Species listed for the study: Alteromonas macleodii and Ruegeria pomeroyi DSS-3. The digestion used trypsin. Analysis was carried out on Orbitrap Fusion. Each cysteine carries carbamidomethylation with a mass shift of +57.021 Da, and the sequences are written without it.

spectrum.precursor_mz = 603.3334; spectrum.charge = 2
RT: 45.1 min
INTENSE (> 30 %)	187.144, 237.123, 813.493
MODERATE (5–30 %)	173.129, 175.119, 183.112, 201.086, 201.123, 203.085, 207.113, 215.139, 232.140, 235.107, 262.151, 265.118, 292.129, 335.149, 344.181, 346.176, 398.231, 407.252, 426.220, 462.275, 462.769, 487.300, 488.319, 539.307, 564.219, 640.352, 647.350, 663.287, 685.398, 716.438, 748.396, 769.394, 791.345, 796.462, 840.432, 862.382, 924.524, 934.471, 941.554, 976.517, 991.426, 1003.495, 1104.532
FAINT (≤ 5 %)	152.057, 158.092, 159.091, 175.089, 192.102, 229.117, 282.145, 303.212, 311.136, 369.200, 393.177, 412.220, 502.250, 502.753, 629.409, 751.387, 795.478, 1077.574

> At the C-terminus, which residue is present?
Lysine, symbol K.

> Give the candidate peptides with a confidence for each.
TYQPSNLVRK
Reliability: 0.99
Lower-ranked matches: nothing close

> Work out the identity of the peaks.
y2+ 303.212; y5+ 629.409; y6+ 716.438; y7+ 813.493; y7++ 407.252; y8+ 941.554; b2+ 265.118; b3+ 393.177; y7-H2O+ 795.478; y7-NH3+ 796.462; y8-NH3+ 924.524; y8-H2O++ 462.275; y8-NH3++ 462.769; a2+ 237.123; internal PSNL 412.220
Probable second peptide in the scan: TLEAQVNDCR (2+, m/z 603.28): y1+ 175.119; b2+ 215.139; y2+ 335.149; b3+ 344.181; y4+ 564.219; y5+ 663.287; y6+ 791.345; y7+ 862.382; y8+ 991.426